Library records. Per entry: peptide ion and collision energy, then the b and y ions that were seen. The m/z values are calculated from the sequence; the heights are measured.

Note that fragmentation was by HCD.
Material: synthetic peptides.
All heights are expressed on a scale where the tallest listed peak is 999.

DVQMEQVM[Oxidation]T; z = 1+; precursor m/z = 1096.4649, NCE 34
<pre>
343.161, int 999 b3
603.244, int 258 b5
267.101, int 223 y2
215.103, int 194 b2
474.202, int 193 b4
731.303, int 90 b6
366.169, int 80 y3
830.371, int 58 b7
</pre>

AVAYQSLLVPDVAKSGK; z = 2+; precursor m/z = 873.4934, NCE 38
<pre>
801.446, int 999 y8
242.150, int 506 b3
171.113, int 456 b2
900.515, int 250 y9
589.367, int 249 y6
419.261, int 248 y4
490.298, int 245 y5
291.166, int 221 y3
1013.599, int 155 y10
1213.715, int 140 y12
405.213, int 66 b4
147.113, int 57 y1
704.394, int 53 y7
204.134, int 52 y2
1126.683, int 49 y11
620.304, int 25 b6
1341.774, int 12 y13
733.388, int 11 b7
533.272, int 8 b5
</pre>

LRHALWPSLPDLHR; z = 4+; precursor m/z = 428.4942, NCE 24
<pre>
637.342, int 999 y5
591.373, int 734 b5
467.759, int 623 y8^2+
319.174, int 589 y5^2+
389.230, int 389 b6^2+
312.175, int 376 y8^3+
312.178, int 376 y2
777.452, int 334 b6
540.289, int 240 y4
478.288, int 237 b4
213.135, int 210 y3^2+
481.272, int 196 b8^2+
425.262, int 180 y3
837.458, int 164 y7
296.190, int 152 b5^2+
175.119, int 123 y1
407.251, int 98 b3
437.756, int 95 b7^2+
750.426, int 83 y6
391.229, int 35 b10^3+
560.799, int 35 y9^2+
961.537, int 29 b8
934.510, int 29 y8
419.233, int 28 y7^2+
374.201, int 23 y9^3+
321.184, int 21 b8^3+
204.129, int 21 b3^2+
537.814, int 20 b9^2+
</pre>

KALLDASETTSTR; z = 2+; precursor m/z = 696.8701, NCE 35
<pre>
967.433, int 999 y9
852.406, int 796 y8
1080.517, int 660 y10
781.369, int 405 y7
1193.601, int 396 y11
313.223, int 359 b3
1264.638, int 285 y12
565.294, int 240 y5
200.139, int 237 b2
426.307, int 215 b4
175.119, int 197 y1
694.337, int 138 y6
541.334, int 115 b5
464.246, int 83 y4
363.199, int 71 y3
276.167, int 44 y2
612.372, int 38 b6
828.446, int 18 b8
699.404, int 14 b7
465.251, int 9 b9^2+
929.494, int 7 b9
540.762, int 4 y10^2+
</pre>

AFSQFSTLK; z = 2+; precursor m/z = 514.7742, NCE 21
<pre>
810.436, int 999 y7
219.113, int 423 b2
595.345, int 172 y5
479.256, int 139 y8^2+
405.721, int 136 y7^2+
723.404, int 105 y6
448.277, int 72 y4
306.145, int 61 b3
147.113, int 35 y1
361.245, int 28 y3
957.504, int 23 y8
434.203, int 21 b4
260.197, int 17 y2
581.272, int 16 b5
362.205, int 9 y6^2+
882.436, int 5 b8
668.304, int 5 b6
769.352, int 2 b7
</pre>

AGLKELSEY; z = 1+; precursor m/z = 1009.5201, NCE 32
<pre>
499.287, int 999 b5
612.372, int 631 b6
699.404, int 230 b7
370.245, int 219 b4
828.446, int 209 b8
768.377, int 176 y6
242.150, int 108 b3
881.461, int 27 y7
</pre>

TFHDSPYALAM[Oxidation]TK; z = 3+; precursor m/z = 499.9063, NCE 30
<pre>
466.233, int 999 y4
650.354, int 859 y6
579.317, int 818 y5
588.241, int 613 b5
343.151, int 440 b6^2+
848.357, int 335 b7
685.294, int 278 b6
919.394, int 266 b8
395.196, int 257 y3
248.160, int 195 y2
386.182, int 144 b3
290.162, int 139 y5^2+
147.113, int 107 y1
813.417, int 103 y7
460.201, int 94 b8^2+
501.209, int 81 b4
294.624, int 29 b5^2+
424.682, int 25 b7^2+
249.123, int 22 b2
325.681, int 19 y6^2+
</pre>

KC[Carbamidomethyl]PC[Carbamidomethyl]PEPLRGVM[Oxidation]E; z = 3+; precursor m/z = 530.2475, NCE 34
<pre>
546.216, int 999 b4
817.424, int 863 y7
148.060, int 411 y1
289.133, int 273 b2
409.215, int 219 y7^2+
295.096, int 109 y2
273.612, int 108 b4^2+
647.823, int 80 b11^2+
772.312, int 68 b6
720.371, int 67 y6
322.138, int 50 b5^2+
721.341, int 50 b12^2+
607.287, int 49 y5
386.659, int 43 b6^2+
386.186, int 36 b3
598.289, int 26 b10^2+
522.263, int 21 y9^2+
1043.519, int 21 y9
946.466, int 18 y8
569.778, int 16 b9^2+
643.269, int 9 b5
</pre>

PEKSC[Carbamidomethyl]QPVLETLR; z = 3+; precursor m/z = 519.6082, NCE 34
<pre>
631.377, int 999 y5
827.499, int 455 y7
518.293, int 359 y4
520.266, int 207 b9^2+
389.251, int 171 y3
730.446, int 159 y6
414.189, int 148 b7^2+
414.253, int 140 y7^2+
175.119, int 131 y1
288.203, int 127 y2
730.319, int 124 b6
227.103, int 99 b2
463.724, int 82 b8^2+
355.198, int 48 b3
365.663, int 47 b6^2+
665.861, int 44 y11^2+
442.230, int 36 b4
926.440, int 25 b8
316.192, int 19 y5^2+
602.260, int 14 b5
558.298, int 10 y9^2+
1202.620, int 10 y10
</pre>

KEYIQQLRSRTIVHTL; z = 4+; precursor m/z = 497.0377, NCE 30
<pre>
619.683, int 999 y15^3+
585.000, int 910 b14^3+
576.669, int 820 y14^3+
233.150, int 705 y2
132.102, int 499 y1
539.314, int 324 b13^3+
808.468, int 216 b13^2+
618.683, int 156 b15^3+
469.277, int 122 y4
522.314, int 75 y13^3+
534.292, int 73 b4
726.426, int 71 y12^2+
421.208, int 57 b3
782.968, int 55 y13^2+
258.145, int 54 b2
484.620, int 40 y12^3+
506.291, int 36 b12^3+
876.997, int 30 b14^2+
370.208, int 27 y3
468.597, int 23 b11^3+
331.679, int 19 b5^2+
434.914, int 17 b10^3+
</pre>

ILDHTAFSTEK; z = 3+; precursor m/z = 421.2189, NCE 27
<pre>
574.783, int 999 y10^2+
460.727, int 503 y8^2+
518.241, int 483 y9^2+
783.388, int 317 y7
682.341, int 221 y6
611.304, int 196 y5
464.235, int 173 y4
147.113, int 158 y1
377.203, int 71 y3
276.155, int 70 y2
227.175, int 61 b2
240.134, int 38 b4^2+
651.346, int 37 b6
920.447, int 37 y8
479.261, int 23 b4
290.658, int 20 b5^2+
580.309, int 16 b5
1035.474, int 12 y9
306.155, int 12 y5^2+
798.414, int 10 b7
443.227, int 9 b8^2+
558.272, int 7 b10^2+
885.446, int 5 b8
232.621, int 4 y4^2+
326.177, int 4 b6^2+
392.198, int 4 y7^2+
</pre>

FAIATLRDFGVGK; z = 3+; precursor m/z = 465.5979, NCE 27
<pre>
588.840, int 999 y11^2+
624.359, int 524 y12^2+
532.298, int 480 y10^2+
219.113, int 210 b2
496.780, int 121 y9^2+
204.134, int 119 y2
507.293, int 65 y5
147.113, int 32 y1
1063.589, int 23 y10
992.552, int 22 y9
332.197, int 18 b3
360.224, int 16 y4
446.256, int 15 y8^2+
303.203, int 13 y3
778.421, int 10 y7
622.320, int 10 y6
891.505, int 9 y8
1092.584, int 5 b10
888.494, int 3 b8
403.234, int 3 b4
389.714, int 3 y7^2+
</pre>

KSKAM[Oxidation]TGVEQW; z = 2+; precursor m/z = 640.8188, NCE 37
<pre>
205.097, int 999 y1
948.482, int 510 b9
819.439, int 476 b8
720.371, int 257 b7
562.302, int 196 b5
216.134, int 186 b2
1076.541, int 185 b10
344.229, int 175 b3
333.156, int 168 y2
663.349, int 164 b6
474.745, int 140 b9^2+
410.223, int 136 b8^2+
415.266, int 121 b4
360.689, int 100 b7^2+
538.774, int 77 b10^2+
</pre>

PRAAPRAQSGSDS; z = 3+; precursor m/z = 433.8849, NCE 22
<pre>
597.802, int 999 b12^2+
540.289, int 316 b11^2+
106.050, int 166 y1
496.773, int 143 b10^2+
221.077, int 76 y2
424.746, int 75 b8^2+
468.262, int 49 b9^2+
</pre>